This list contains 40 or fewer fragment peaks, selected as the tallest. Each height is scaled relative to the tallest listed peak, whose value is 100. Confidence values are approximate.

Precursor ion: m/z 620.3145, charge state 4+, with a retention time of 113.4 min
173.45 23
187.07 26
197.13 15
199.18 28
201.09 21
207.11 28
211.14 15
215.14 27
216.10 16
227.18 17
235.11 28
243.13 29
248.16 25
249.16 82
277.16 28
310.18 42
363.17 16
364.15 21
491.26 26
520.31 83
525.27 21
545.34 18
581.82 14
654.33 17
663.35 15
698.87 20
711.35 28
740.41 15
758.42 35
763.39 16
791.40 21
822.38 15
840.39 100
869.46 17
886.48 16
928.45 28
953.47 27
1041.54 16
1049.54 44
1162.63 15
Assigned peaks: 310.18 [y2]; 520.31 [y4]; 758.42 [y6]; 886.48 [y7]; 1049.54 [y8]; 525.27 [y8++]; 1162.63 [y9]; 581.82 [y9++]; 663.35 [y10++]; 698.87 [y11++]; 763.39 [y12++]; 491.26 [b4]; 654.33 [b5]; 711.35 [b6]; 840.39 [b7]; 953.47 [b8]; 740.41 [y6-H2O]; 869.46 [y7-NH3]; 822.38 [b7-H2O]; 187.07 [int GE]; 201.09 [int EA]; 207.11 [int AY-CO]; 211.14 [int PL]; 215.14 [int EI-CO]; 216.10 [int SQ]; 235.11 [int AY]; 243.13 [int EI]; 249.16 [int YL-CO]; 277.16 [int YL]; 363.17 [int SQF]; 364.15 [int EAY]
Top candidate: KSQFYGEIEAYLYQHTPLYK
Assignment confidence: 99%
Next best: -
Molecular formula: C118H168N26O33
Calculated mass: 2477.2267 Da
Error: +0.9 ppm
Share of listed intensity explained: 83%
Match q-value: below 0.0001
Protein's organism: Fusobacterium nucleatum

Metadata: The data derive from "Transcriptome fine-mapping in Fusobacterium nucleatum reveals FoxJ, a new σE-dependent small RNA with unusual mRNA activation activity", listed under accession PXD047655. Sample source (organism): Fusobacterium nucleatum subsp. nucleatum ATCC 23726. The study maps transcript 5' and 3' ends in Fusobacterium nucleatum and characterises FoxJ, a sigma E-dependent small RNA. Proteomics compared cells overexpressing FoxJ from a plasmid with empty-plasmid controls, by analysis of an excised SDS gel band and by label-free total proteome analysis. Experimental condition: strain: ATCC 23726; material: cells; genome: NZ_CP028109.1. Cleavage enzyme: trypsin. For these measurements the instrument was Orbitrap Fusion and fragmentation was done by HCD.